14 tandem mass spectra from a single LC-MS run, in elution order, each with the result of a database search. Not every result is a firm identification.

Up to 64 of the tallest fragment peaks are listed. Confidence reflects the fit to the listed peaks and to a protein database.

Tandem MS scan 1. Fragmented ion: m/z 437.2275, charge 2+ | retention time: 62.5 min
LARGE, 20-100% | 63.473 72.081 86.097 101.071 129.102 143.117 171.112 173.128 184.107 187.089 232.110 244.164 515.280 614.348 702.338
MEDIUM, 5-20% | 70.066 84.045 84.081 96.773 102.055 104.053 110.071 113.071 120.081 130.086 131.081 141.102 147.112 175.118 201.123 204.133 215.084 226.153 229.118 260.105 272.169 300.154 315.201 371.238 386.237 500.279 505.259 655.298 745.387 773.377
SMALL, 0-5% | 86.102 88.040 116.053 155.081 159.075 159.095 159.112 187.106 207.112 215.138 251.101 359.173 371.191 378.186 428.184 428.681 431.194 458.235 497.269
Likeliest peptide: VASDVEPR isolated at M+1
Estimated probability: 65%
Alternative assignments: none
Interpreted peaks: {"y1": 175.118, "y2": 272.169, "y4": 500.279, "y6": 702.338, "y7": 773.377, "b2": 171.112, "y7-H2O^2": 378.186, "a2": 143.117, "immonium P": 70.066, "immonium V": 72.081, "immonium E-H2O": 84.045, "immonium D": 88.040, "immonium E": 102.055}

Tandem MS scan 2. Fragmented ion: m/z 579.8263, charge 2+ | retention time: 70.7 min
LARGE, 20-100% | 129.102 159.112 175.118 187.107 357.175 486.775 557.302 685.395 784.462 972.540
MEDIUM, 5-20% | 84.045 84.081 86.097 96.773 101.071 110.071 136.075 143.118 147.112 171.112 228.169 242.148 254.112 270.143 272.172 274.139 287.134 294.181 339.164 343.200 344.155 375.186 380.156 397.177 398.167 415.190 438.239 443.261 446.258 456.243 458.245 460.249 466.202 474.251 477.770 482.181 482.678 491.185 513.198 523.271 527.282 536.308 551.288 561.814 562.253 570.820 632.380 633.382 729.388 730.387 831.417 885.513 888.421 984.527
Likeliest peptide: SVSTVKPLGDR
Estimated probability: 99%
Alternative assignments: none
PTMs: none
Monoisotopic mass: 1157.6404 Da
Explained intensity: 68%
Peptide ends: one end was not made by the enzyme
Interpreted peaks: {"y1": 175.118, "y4": 460.249, "y5": 557.302, "y6": 685.395, "y6^2": 343.200, "y7": 784.462, "y8": 885.513, "y8^2": 443.261, "y9": 972.540, "y9^2": 486.775, "y10^2": 536.308, "b2": 187.107, "b3": 274.139, "b4": 375.186, "b5": 474.251, "b10": 984.527, "y9-H2O^2": 477.770, "b4-H2O": 357.175, "b5-H2O": 456.243, "a2": 159.112, "a5": 446.258, "p-H2O^2": 570.820, "LG-CO internal": 143.118, "LG internal": 171.112, "VK internal": 228.169, "immonium K-NH3": 84.081, "immonium L/I": 86.097}

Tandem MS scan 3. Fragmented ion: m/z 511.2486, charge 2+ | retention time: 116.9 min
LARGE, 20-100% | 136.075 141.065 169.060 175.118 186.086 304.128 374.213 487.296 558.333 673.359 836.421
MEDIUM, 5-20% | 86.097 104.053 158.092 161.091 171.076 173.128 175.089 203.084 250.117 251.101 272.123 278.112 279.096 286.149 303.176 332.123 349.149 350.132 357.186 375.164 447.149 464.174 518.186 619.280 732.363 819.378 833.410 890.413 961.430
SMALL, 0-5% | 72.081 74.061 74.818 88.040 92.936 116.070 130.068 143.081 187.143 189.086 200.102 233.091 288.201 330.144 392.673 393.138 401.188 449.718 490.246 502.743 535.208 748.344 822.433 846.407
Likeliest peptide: STTLEWQ[+0.9840]R
Estimated probability: 25%
Alternative assignments: none
Interpreted peaks: {"y1": 175.118, "y4": 619.280, "y5": 732.363, "y6": 833.410, "b2": 189.086, "y1-NH3": 158.092, "y2-H2O": 286.149, "b2-H2O": 171.076, "b3-H2O": 272.123, "a2": 161.091, "immonium T": 74.061, "immonium L/I": 86.097}

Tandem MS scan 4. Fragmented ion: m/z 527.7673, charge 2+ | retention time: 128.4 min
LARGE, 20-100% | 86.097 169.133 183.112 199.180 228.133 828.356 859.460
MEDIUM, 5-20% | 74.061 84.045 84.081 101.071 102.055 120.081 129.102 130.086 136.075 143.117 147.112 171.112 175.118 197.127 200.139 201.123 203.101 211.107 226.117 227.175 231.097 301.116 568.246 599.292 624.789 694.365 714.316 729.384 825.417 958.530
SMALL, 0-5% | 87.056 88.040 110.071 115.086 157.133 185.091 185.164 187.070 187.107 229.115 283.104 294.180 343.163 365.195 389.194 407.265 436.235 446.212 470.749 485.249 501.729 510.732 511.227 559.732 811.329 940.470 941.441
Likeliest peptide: LINN[+0.9840]NYFR
Estimated probability: 95%
Alternative assignments: none
PTMs: deamidation on N4
Monoisotopic mass: 1053.5243 Da
Explained intensity: 40%
Interpreted peaks: {"y1": 175.118, "y3": 485.249, "y4": 599.292, "y5": 714.316, "y6": 828.356, "y7": 941.441, "b2": 227.175, "y6-NH3": 811.329, "a2": 199.180, "INN[+0.9840] internal": 343.163, "immonium L/I": 86.097, "immonium N": 87.056, "immonium F": 120.081, "immonium Y": 136.075}

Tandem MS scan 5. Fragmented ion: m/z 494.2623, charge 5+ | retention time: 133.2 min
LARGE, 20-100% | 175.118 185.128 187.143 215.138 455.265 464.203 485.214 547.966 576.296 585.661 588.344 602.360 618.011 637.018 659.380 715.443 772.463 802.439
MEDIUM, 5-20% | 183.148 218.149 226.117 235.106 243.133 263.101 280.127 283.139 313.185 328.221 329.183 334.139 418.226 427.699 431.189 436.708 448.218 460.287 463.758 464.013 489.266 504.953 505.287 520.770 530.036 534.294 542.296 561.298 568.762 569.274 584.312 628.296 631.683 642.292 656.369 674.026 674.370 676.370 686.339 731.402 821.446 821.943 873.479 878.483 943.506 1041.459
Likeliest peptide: FDAPQGPIEVRPNHH[+57.0215]ISQIVR
Estimated probability: 50%
Alternative assignments: FDAPQGPIEVRPNH[+57.0215]HISQIVR, probability 5%
Localization is not certain.
Interpreted peaks, taking the likeliest candidate: {"y1": 175.118, "y5": 602.360, "y6": 715.443, "y7^2": 455.265, "y12^3": 504.953, "y13^2": 821.446, "y13^3": 547.966, "y14^3": 585.661, "y15^3": 618.011, "y16^3": 637.018, "b2": 263.101, "b3": 334.139, "b4": 431.189, "a2": 235.106, "PQG internal": 283.139, "ISQ internal": 329.183, "y12^3 M+1": 505.287, "y13^2 M+1": 821.943}

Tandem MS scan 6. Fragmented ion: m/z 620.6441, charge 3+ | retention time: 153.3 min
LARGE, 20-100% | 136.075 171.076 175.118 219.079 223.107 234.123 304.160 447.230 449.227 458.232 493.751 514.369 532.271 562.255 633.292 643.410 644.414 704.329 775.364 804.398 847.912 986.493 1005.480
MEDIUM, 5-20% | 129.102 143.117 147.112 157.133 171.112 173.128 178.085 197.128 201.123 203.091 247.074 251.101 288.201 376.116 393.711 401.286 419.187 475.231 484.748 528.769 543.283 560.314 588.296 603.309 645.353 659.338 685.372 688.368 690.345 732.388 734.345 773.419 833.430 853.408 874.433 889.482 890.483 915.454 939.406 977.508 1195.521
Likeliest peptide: MK[+114.0317]TPLTEAVAAADSQGR
Estimated probability: 30%
Alternative assignments: none
Interpreted peaks: {"y1": 175.118, "y4": 447.230, "y5": 562.255, "y6": 633.292, "y7": 704.329, "y8": 775.364, "y9": 874.433, "y12^2": 588.296, "b3": 475.231, "b5": 685.372, "b6^2": 393.711, "b7": 915.454, "b7^2": 458.232, "b8": 986.493, "b8^2": 493.751, "b9^2": 543.283, "b7-H2O^2": 449.227, "b8-H2O^2": 484.748}

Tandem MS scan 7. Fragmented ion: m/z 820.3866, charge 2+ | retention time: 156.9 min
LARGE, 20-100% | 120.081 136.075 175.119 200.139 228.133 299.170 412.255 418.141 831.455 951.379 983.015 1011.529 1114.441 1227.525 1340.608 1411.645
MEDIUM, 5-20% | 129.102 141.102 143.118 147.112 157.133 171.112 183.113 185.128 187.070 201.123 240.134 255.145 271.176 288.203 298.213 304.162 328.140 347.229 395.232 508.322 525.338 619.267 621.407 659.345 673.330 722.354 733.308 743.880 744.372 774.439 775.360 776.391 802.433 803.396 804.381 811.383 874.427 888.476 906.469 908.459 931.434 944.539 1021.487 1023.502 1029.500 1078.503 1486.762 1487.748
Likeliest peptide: NIAIIYMSNGEEER isolated at M+1
Estimated probability: 90%
Alternative assignments: none
PTMs: none
Monoisotopic mass: 1637.7719 Da
Explained intensity: 55%
Interpreted peaks: {"y1": 175.119, "y2": 304.162, "y5": 619.267, "y6": 733.308, "y8": 951.379, "y9": 1114.441, "y10": 1227.525, "y11": 1340.608, "y12": 1411.645, "b2": 228.133, "b3": 299.170, "b4": 412.255, "b5": 525.338, "b8": 906.469, "b4-NH3": 395.232, "a2": 200.139, "a3": 271.176, "p-NH3^2": 811.383, "IA-CO internal": 157.133, "IA internal": 185.128, "GE internal": 187.070, "IAI internal": 298.213, "immonium Y": 136.075}

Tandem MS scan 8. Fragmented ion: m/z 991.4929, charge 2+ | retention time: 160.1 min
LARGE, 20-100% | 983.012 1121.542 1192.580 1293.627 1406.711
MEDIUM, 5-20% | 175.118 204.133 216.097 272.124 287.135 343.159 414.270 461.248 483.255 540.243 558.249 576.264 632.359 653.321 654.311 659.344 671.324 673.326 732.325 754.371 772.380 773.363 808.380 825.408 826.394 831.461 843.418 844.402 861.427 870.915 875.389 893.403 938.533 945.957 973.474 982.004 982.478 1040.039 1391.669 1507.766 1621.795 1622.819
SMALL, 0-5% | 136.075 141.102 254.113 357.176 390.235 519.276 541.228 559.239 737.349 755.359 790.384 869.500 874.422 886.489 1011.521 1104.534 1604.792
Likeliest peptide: not identified

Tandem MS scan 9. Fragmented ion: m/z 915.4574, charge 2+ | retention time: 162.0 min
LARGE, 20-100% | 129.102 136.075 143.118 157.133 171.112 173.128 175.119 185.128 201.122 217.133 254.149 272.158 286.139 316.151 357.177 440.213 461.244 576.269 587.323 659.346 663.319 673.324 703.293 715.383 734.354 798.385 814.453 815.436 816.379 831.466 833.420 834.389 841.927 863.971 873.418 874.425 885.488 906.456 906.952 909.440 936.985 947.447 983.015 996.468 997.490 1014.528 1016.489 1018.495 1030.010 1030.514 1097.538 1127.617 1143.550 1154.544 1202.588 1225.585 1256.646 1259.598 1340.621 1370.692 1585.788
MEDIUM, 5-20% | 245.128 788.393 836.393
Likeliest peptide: unidentified

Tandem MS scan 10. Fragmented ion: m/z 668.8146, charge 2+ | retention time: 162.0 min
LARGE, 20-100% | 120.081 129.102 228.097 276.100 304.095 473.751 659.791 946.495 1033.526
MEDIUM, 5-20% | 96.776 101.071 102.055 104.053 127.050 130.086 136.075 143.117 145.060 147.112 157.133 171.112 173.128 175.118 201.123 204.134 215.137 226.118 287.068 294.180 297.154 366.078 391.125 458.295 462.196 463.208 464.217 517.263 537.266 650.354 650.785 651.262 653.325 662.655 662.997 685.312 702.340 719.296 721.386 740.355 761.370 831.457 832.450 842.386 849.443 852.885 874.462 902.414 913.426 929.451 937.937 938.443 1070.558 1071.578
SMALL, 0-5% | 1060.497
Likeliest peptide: DM[+57.0215]SPQALNEFK
Estimated probability: 40%
Alternative assignments: [+57.0215]-DMSPQALNEFK, probability 20%; D[+57.0215]MSPQALNEFK, probability 10%
Localization is not certain.
Interpreted peaks, taking the likeliest candidate: {"y1": 147.112, "y2": 294.180, "y4": 537.266, "y5": 650.354, "y6": 721.386, "y7": 849.443, "y8": 946.495, "y8^2": 473.751, "y9": 1033.526, "y9^2": 517.263, "b2": 304.095, "b3": 391.125, "y1-H2O": 129.102, "y1-NH3": 130.086, "a2": 276.100, "PQ internal": 226.118, "PQA internal": 297.154, "PQALNE internal": 653.325, "immonium Q": 101.071, "immonium E": 102.055, "immonium M": 104.053, "immonium F": 120.081}

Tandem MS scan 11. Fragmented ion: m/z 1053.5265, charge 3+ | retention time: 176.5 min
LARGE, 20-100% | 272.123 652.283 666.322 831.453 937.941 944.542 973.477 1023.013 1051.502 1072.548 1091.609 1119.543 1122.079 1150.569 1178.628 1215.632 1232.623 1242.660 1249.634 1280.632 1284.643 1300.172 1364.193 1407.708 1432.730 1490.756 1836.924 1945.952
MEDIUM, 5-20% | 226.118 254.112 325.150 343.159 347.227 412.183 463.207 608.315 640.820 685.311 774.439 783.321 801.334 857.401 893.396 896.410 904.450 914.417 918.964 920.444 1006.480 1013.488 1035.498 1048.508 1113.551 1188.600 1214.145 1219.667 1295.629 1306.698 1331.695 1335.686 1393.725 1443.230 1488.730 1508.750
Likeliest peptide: EAAASGADGALVVVPYYNKPPQEGLEAHFR isolated at M+2
Estimated probability: 90%
Alternative assignments: none
PTMs: none
Monoisotopic mass: 3155.5676 Da
Explained intensity: 50%
Interpreted peaks: {"y11": 1280.632, "y11^2": 640.820, "y16": 1945.952, "y16^2": 973.477, "y17^2": 1023.013, "y18^2": 1072.548, "y19^2": 1122.079, "y20^2": 1178.628, "y21^2": 1214.145, "y22^2": 1242.660, "y23^2": 1300.172, "y24^2": 1335.686, "y25^2": 1364.193, "y26^2": 1407.708, "y27^2": 1443.230, "b3": 272.123, "b4": 343.159, "b10": 801.334, "b11": 914.417, "b12": 1013.488, "b25^2": 1249.634, "b3-H2O": 254.112, "b4-H2O": 325.150, "b5-H2O": 412.183, "b10-H2O": 783.321, "b11-H2O": 896.410, "PQ internal": 226.118, "PYYNK internal": 666.322}

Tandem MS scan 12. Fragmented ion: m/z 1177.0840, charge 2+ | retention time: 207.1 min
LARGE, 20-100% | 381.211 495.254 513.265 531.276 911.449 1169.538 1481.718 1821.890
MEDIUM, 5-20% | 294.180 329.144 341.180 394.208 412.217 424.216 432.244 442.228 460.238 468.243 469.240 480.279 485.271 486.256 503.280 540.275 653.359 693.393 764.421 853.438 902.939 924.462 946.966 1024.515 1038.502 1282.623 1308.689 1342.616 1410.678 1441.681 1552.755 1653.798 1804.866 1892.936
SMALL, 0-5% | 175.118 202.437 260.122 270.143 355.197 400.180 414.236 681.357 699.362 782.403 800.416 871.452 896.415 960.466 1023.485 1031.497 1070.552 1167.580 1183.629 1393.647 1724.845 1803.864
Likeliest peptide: TGTSLAPATAAQLMNC[+57.0215]ANVVSFK isolated at M+1
Estimated probability: 99%
Alternative assignments: none
PTMs: carbamidomethylation on C16
Monoisotopic mass: 2351.1614 Da
Explained intensity: 81%
Interpreted peaks: {"y2": 294.180, "y3": 381.211, "y4": 480.279, "y6": 693.393, "y7": 764.421, "y8": 924.462, "y9": 1038.502, "y10": 1169.538, "y11": 1282.623, "y12": 1410.678, "y13": 1481.718, "y14": 1552.755, "y15": 1653.798, "y16": 1724.845, "y17": 1821.890, "y17^2": 911.449, "y18": 1892.936, "y18^2": 946.966, "b3": 260.122, "b5": 460.238, "b6": 531.276, "b8": 699.362, "b9": 800.416, "b10": 871.452, "b12": 1070.552, "b13": 1183.629, "y12-NH3": 1393.647, "y17-H2O": 1803.864, "y17-NH3": 1804.866, "y17-NH3^2": 902.939, "b4-H2O": 329.144, "b5-H2O": 442.228, "b6-H2O": 513.265, "b8-H2O": 681.357, "b9-H2O": 782.403, "b10-H2O": 853.438, "a5": 432.244, "a6": 503.280, "p-H2O^2": 1167.580, "PAT internal": 270.143, "APAT internal": 341.180, "PATAA internal": 412.217, "PATAAQ internal": 540.275}

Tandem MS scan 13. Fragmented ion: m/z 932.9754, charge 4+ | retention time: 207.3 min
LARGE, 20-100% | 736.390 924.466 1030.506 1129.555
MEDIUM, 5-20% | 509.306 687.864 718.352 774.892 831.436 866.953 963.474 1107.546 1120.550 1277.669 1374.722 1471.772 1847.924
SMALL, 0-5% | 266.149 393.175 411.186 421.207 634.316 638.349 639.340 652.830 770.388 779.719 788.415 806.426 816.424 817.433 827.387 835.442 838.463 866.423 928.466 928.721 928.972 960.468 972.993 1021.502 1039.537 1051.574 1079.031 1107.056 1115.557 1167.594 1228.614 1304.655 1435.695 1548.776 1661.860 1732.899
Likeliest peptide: DSERPEIVLQHMLIADPDPTPPPE[+57.0215]GVSLEPPAPK
Estimated probability: 45%
Alternative assignments: none
Interpreted peaks: {"y5": 509.306, "y6": 638.349, "y8": 838.463, "y12": 1277.669, "y12^2": 639.340, "y13": 1374.722, "y13^2": 687.864, "y14": 1471.772, "y14^2": 736.390, "y16^2": 835.442, "b7": 827.387, "b9": 1039.537, "b10": 1167.594, "b11": 1304.655, "b11^2": 652.830, "b12": 1435.695, "b12^2": 718.352, "b13": 1548.776, "b13^2": 774.892, "b14": 1661.860, "b14^2": 831.436, "b15": 1732.899, "b15^2": 866.953, "b16": 1847.924, "b16^2": 924.466, "b17^2": 972.993, "b18^2": 1030.506, "b19^2": 1079.031, "b20^2": 1129.555, "b18-H2O^2": 1021.502, "b20-H2O^2": 1120.550, "p-H2O^4": 928.466, "p-NH3^4": 928.721, "PPA internal": 266.149, "PDPT internal": 411.186, "PPPE[+57.0215]GV internal": 634.316, "p-NH3^4 M+1": 928.972}

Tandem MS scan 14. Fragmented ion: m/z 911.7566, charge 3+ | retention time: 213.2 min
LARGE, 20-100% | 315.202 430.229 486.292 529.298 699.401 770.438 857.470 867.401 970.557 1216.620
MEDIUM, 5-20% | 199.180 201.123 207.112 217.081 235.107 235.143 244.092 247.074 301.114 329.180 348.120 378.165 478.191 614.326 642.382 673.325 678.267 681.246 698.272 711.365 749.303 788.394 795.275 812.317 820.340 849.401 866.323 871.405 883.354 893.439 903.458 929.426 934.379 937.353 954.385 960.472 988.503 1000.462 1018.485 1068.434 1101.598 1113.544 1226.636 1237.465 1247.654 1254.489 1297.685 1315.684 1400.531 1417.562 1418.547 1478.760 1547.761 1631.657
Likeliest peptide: SFNEGYNAANGEYVDMLSAGIVDPAK isolated at M+1
Estimated probability: 99%
Alternative assignments: none
PTMs: none
Monoisotopic mass: 2731.2436 Da
Explained intensity: 69%
Interpreted peaks: {"y3": 315.202, "y4": 430.229, "y5": 529.298, "y6": 642.382, "y7": 699.401, "y8": 770.438, "y9": 857.470, "y10": 970.557, "y11": 1101.598, "y12": 1216.620, "y13": 1315.684, "y14": 1478.760, "b2": 235.107, "b4": 478.191, "b6": 698.272, "b7": 812.317, "b8": 883.354, "b9": 954.385, "b10": 1068.434, "b12": 1254.489, "b13": 1417.562, "b15": 1631.657, "y2-NH3": 201.123, "y13-H2O": 1297.685, "b6-NH3": 681.246, "b8-NH3": 866.323, "b12-NH3": 1237.465, "b13-NH3": 1400.531, "a2": 207.112, "NE internal": 244.092, "DM internal": 247.074, "NEG internal": 301.114, "LSAG internal": 329.180, "YVD internal": 378.165}

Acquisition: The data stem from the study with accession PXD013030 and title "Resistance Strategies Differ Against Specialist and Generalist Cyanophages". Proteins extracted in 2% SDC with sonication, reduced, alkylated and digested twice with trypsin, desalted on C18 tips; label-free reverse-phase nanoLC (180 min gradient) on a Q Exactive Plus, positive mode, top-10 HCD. Conditions of this sample: organism: Synechococcus; treatment: cyanophage infection. Protein digestion was performed with trypsin. Fragmentation | HCD.